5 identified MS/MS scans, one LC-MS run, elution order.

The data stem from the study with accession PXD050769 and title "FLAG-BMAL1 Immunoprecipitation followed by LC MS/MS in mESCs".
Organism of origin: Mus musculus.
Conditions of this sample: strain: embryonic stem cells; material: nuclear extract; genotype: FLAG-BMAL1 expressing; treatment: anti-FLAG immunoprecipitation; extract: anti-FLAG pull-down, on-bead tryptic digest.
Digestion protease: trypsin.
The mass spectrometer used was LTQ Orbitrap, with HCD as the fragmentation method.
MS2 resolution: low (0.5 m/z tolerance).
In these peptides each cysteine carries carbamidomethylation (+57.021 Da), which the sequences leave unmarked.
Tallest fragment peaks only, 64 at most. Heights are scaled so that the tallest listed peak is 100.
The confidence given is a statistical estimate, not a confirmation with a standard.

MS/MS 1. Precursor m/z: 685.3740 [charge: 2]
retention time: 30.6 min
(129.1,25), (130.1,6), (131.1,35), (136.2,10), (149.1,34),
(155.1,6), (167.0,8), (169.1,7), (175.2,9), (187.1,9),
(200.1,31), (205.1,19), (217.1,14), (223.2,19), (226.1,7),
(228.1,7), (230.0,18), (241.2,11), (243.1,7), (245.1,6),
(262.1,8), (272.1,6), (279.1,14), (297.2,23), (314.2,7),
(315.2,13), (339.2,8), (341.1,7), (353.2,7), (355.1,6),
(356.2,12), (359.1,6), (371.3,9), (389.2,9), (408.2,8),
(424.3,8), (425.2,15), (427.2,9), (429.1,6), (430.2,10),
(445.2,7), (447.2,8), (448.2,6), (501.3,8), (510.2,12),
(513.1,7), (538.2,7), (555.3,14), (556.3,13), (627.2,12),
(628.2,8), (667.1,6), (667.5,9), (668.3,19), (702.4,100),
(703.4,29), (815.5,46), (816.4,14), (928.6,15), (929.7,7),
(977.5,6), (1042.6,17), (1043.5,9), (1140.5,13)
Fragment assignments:
- 702.4: y8
- 815.5: y9
- 200.1: b3
- 703.4: y8+i
- 129.1: b2
- 668.3: b7
- 1042.6: y11
- 425.2: b5-17
- 928.6: y10
- 555.3: b6
- 816.4: y9+i
- 430.2: y5-17
- 1043.5: y11+i
- 447.2: y5
- 408.2: y9^2
- 424.3: b5-18
- 538.2: b6-17
- 929.7: y10+i
- 272.1: y3-17
Proposed sequence: GAAQNIIPASTGAAK
Match confidence: fairly high, 95%
Modified residues: none; Precursor error: -2.0 ppm; Bond coverage: 7 of 14; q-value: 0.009; Stretches of unproven order: G1-A2, P8-S10, T11-K15

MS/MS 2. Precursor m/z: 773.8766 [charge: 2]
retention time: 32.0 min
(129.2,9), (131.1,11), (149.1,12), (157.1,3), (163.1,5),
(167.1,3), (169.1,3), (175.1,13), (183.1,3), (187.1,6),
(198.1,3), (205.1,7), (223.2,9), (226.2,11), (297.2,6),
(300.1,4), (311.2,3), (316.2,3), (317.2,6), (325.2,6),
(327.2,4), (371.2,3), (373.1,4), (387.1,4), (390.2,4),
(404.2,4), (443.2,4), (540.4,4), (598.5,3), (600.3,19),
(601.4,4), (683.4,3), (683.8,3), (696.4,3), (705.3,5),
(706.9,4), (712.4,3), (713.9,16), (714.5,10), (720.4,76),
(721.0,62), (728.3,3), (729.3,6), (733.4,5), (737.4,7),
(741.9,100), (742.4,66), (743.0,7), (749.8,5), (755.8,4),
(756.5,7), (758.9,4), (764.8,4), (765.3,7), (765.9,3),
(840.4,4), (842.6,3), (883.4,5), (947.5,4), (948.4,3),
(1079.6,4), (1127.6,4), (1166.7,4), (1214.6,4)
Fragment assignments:
- 600.3: y6
- 175.1: y1
- 317.2: b2
- 729.3: y7
- 705.3: b6
- 390.2: y4
- 300.1: b2-17
- 540.4: b5-18
- 404.2: b3
- 601.4: y6+i
- 947.5: b8
- 1214.6: b11
- 373.1: y4-17
- 387.1: b3-17
- 157.1: y1-18
- 712.4: y7-17
- 842.6: y8
- 316.2: y3-17
Proposed sequence: CRSPGM[Oxidation]LEPLGSAR
Match confidence: fairly high, 90%
Modified residues: oxidation on M6; Precursor error: -0.3 ppm; Bond coverage: 8 of 13; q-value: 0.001; From protein: Serine/arginine repetitive matrix protein 2 (Srrm2, Q8BTI8); Location: 2082-2095; Protein's organism: Mus musculus; Stretches of unproven order: C1-R2, P4-M6, P9-L10, S12-A13

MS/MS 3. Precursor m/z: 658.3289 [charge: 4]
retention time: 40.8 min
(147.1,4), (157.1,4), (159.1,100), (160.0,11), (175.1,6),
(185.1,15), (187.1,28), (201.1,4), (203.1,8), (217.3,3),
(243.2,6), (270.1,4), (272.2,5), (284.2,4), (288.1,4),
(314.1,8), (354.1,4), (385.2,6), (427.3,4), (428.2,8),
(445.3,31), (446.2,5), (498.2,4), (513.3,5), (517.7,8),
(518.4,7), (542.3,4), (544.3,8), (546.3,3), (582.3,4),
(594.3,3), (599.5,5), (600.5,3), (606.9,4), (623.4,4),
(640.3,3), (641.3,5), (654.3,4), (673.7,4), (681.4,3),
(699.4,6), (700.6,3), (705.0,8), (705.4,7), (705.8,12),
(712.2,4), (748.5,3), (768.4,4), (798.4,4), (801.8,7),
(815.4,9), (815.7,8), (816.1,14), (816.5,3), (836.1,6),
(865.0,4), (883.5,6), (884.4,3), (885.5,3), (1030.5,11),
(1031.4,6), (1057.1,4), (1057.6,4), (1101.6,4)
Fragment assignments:
- 159.1: a2
- 445.3: y4
- 187.1: b2
- 1030.5: y9 or b10
- 815.4: y23^3
- 705.0: y20^3
- 428.2: y4-17
- 544.3: y5
- 518.4: b5
- 883.5: y8
- 243.2: y2-18
- 446.2: y4+i
- 1057.1: y20^2
- 288.1: b3
- 768.4: y7
- 865.0: y16^2
- 270.1: b3-18
- 427.3: y4-18
- 147.1: y1
- 681.4: y6
Proposed sequence: SVTTEPSSLKSPDASIFDSHVPSNK
Match confidence: high, 99%
Modified residues: none; Precursor error: -0.2 ppm; Bond coverage: 10 of 24; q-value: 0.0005; From protein: Zinc finger CCCH domain-containing protein 14 (Zc3h14, Q8BJ05); Location: 75-99; Protein's organism: Mus musculus; Stretches of unproven order: S1-V2, T4-E5, P6-L9, K10-F17, P22-N24

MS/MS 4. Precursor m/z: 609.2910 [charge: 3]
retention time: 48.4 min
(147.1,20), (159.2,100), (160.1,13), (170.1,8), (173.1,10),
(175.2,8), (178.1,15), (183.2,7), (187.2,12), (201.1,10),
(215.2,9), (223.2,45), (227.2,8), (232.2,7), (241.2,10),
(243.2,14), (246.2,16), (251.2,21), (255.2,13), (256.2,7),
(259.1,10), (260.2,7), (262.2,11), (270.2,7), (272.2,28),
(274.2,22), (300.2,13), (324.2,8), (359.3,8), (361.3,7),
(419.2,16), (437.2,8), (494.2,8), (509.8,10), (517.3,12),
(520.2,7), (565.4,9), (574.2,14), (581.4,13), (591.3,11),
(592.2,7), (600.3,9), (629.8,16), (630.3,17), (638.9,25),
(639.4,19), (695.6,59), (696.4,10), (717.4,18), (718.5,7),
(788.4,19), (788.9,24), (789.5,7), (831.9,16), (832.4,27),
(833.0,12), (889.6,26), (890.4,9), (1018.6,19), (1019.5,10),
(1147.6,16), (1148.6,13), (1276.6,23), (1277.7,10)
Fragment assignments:
- 159.2: immonium W
- 695.6: y12^2
- 223.2: a2
- 889.6: y8
- 638.9: y11^2
- 1276.6: y11
- 251.2: b2
- 147.1: y1
- 1018.6: y9
- 788.4: y13^2
- 717.4: y6
- 1147.6: y10
- 629.8: y11-18^2
- 419.2: b3-18
- 574.2: y10^2
- 1148.6: y10+i
- 517.3: y4
- 262.2: y2
- 1019.5: y9+i
- 1277.7: y11+i
- 509.8: y9^2
- 565.4: y10-18^2
- 890.4: y8+i
- 359.3: y6^2
- 437.2: b3
- 718.5: y6+i
- 361.3: y3
Proposed sequence: YSWLEEEGDSIRVDK
Match confidence: high, 99%
Modified residues: none; Precursor error: -1.0 ppm; Bond coverage: 11 of 14; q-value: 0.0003; From protein: A-kinase anchor protein 17B (Akap17b, A2A3V1); Location: 809-823; Protein's organism: Mus musculus; Stretches of unproven order: Y1-S2, G8-D9, S10-I11

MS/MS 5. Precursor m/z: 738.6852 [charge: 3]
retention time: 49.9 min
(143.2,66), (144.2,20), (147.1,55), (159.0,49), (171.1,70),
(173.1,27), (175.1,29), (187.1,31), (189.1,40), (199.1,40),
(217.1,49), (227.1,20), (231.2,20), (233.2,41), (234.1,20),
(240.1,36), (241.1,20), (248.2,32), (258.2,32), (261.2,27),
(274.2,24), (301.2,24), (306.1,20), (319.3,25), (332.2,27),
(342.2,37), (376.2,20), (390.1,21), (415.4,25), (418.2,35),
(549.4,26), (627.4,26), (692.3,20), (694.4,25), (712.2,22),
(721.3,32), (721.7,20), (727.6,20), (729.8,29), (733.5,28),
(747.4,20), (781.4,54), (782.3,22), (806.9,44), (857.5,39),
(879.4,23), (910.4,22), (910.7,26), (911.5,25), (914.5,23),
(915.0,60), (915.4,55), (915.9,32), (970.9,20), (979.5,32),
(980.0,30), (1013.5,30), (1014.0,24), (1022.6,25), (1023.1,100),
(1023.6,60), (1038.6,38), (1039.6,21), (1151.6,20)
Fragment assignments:
- 171.1: b2
- 143.2: a2
- 781.4: y7
- 1038.6: y9
- 418.2: y4
- 258.2: b3
- 1013.5: y18-18^2
- 175.1: y1
- 1022.6: y18^2
- 694.4: y6
- 274.2: y2
- 914.5: y16^2
- 910.4: y8
- 782.3: y7+i
- 1039.6: y9+i
- 1151.6: y10
- 970.9: b18^2
Proposed sequence: GLSEDTTEETLKESFEGSVR
Match confidence: high, 99%
Modified residues: none; Precursor error: +0.1 ppm; Bond coverage: 11 of 19; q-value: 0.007; From protein: Nucleolin (Ncl, P09405); Location: 575-594; Protein's organism: Mus musculus; Stretches of unproven order: G1-L2, D5-T10, F15-E16, G17-S18